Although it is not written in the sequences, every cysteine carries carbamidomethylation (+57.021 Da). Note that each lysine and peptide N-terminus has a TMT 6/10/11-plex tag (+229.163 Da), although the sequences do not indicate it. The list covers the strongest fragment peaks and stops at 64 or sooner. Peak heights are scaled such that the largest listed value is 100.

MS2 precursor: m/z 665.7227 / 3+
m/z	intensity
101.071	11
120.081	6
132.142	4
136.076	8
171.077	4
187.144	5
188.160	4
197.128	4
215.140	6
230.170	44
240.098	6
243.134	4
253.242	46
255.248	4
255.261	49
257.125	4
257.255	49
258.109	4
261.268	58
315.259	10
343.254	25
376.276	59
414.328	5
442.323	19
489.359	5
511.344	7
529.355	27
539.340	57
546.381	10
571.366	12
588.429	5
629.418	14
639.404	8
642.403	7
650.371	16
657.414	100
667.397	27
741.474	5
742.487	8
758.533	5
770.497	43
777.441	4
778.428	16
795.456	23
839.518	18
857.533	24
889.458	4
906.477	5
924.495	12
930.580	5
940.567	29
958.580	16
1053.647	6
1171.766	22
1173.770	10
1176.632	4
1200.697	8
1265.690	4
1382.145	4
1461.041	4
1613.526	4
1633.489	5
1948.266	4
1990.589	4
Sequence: LVSQISTLEQQYK - 0.99
Modifications: only the fixed ones; Molecular formula: C84[13C]8H153N19[15N]2O27; Monoisotopic mass: 1994.1454 Da; Error: +0.4 ppm; Backbone bonds with an ion: 12 of 12; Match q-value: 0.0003; Protein: FHA domain-containing protein (MGAL_10B009428, A0A8B6FS94); Position in protein: 682-694; Taxon: Mytilus galloprovincialis; Precursor neutral mass: 1994.146 Da; Residues the ladder does not order: none
Labelled peaks: 101.071 = imm Q, 136.076 = imm Y, 187.144 = int(TL-CO), 197.128 = int(TL-H2O), 215.140 = int(TL), 230.170 = intact tag, 240.098 = int(EQ-H2O), 243.134 = int(LE), 257.125 = int(QQ), 258.109 = int(EQ), 315.259 = a1, 343.254 = b1, 376.276 = y1, 414.328 = a2, 442.323 = b2, 511.344 = b3-H2O, 529.355 = b3, 539.340 = y2, 629.418 = a4, 639.404 = b4-H2O, 650.371 = y3-NH3, 657.414 = b4, 667.397 = y3, 770.497 = b5, 777.441 = y4-H2O, 778.428 = y4-NH3, 795.456 = y4, 839.518 = b6-H2O, 857.533 = b6, 924.495 = y5, 930.580 = a7, 940.567 = b7-H2O, 958.580 = b7, 1053.647 = b8-H2O, 1200.697 = b9

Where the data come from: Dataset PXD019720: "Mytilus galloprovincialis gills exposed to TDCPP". Organism(s): Mytilus galloprovincialis. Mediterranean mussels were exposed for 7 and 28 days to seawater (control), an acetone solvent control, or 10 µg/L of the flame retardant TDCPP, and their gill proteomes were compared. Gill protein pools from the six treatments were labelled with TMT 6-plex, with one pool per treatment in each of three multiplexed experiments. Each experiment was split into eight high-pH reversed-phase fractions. The protease here was trypsin. MS instrument: LTQ Orbitrap Elite.